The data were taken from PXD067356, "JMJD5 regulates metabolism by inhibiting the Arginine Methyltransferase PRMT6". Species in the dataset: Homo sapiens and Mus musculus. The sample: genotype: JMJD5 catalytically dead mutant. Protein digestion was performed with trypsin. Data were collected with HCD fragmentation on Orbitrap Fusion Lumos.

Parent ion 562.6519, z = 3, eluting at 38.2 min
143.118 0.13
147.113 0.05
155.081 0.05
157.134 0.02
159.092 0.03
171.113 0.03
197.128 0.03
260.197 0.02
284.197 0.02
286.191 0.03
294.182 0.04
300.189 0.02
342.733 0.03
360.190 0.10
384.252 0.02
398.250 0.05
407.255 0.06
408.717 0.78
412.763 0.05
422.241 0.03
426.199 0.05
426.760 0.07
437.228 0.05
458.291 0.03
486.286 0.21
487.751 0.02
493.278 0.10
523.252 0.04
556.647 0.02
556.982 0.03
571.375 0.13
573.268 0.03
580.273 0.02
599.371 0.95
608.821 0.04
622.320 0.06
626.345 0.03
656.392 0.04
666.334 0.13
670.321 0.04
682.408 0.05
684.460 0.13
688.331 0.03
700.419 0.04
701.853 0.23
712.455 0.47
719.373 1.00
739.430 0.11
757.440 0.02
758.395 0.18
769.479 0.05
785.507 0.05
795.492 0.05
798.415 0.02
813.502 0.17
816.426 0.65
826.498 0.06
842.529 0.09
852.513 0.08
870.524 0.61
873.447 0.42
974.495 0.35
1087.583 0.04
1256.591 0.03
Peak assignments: 147.113 y1 | 294.182 y2 | 422.241 y3 | 493.278 y4 | 622.320 y5 | 719.373 y6 | 360.190 y6++ | 816.426 y7 | 408.717 y7++ | 873.447 y8 | 437.228 y8++ | 974.495 y9 | 487.751 y9++ | 1087.583 y10 | 486.286 b4 | 599.371 b5 | 300.189 b5++ | 712.455 b6 | 813.502 b7 | 407.255 b7++ | 870.524 b8 | 798.415 y7-H2O | 795.492 b7-H2O | 398.250 b7-H2O++ | 852.513 b8-H2O | 426.760 b8-H2O++ | 458.291 a4 | 571.375 a5 | 684.460 a6 | 785.507 a7 | 842.529 a8 | 556.647 precursor-H2O+++ | 556.982 precursor-NH3+++ | 155.081 int GP | 426.199 int PEAQ | 523.252 int PPEAQ | 573.268 int PEAQF | 670.321 int PPEAQF
Best candidate: VRMVIITGPPEAQFK (99%)
Modifications: none
Chemical formula: C77H128N20O20S
Calculated monoisotopic mass: 1684.9334 Da
Error: +0.3 ppm
Cleavages seen: 11 of 14
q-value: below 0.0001
Precursor neutral mass: 1684.934 Da
Residues whose order the peaks leave open: V1-V4